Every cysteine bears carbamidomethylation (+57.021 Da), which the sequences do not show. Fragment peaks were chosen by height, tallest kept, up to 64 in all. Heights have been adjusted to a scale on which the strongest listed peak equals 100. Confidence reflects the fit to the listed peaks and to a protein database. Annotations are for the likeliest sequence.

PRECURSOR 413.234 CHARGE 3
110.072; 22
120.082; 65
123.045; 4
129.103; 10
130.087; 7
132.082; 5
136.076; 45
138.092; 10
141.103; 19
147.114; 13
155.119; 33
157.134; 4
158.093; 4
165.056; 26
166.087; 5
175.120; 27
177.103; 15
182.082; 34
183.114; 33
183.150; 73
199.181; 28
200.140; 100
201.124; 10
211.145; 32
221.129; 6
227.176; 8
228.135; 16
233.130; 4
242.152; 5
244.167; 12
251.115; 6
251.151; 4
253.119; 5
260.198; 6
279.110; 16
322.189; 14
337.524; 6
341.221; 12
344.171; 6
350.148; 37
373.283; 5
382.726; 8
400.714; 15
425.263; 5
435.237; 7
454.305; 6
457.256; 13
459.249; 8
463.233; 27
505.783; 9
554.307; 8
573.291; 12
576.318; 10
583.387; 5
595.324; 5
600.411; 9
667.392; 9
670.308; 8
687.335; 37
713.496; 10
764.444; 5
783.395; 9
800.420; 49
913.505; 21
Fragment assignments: 175.120 -> y1 +R; 322.189 -> y2 +F; 459.249 -> y3 +H; 573.291 -> y4 +N; 687.335 -> y5 +N; 344.171 -> y5++; 800.420 -> y6 +L; 400.714 -> y6++; 913.505 -> y7 +L; 457.256 -> y7++; 505.783 -> y8++ +P; 337.524 -> y8+++; 228.135 -> b2 +NL; 158.093 -> y1-NH3; 670.308 -> y5-NH3; 783.395 -> y6-NH3; 200.140 -> a2; 341.221 -> internal LLN; 110.072 -> imm. H; 120.082 -> imm. F
Putative peptide: NLPLLNNHFR
ID confidence: confident
Formula: C56H88N18O14; Calculated mass: 1236.6727 Da; From protein: Large ribosomal subunit protein eL13 (RPL13, O59931); Protein positions: 6-15; Organism: Candida albicans; Precursor neutral mass: 1236.680 Da; Residues whose order the peaks leave open: N1-L2

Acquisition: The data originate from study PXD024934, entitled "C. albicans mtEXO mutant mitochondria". Source species: Candida albicans. Conditions of this sample: material: isolated mitochondria; extract: FASP trypsin digest. Digested with trypsin. Acquired on LTQ Orbitrap Elite with HCD.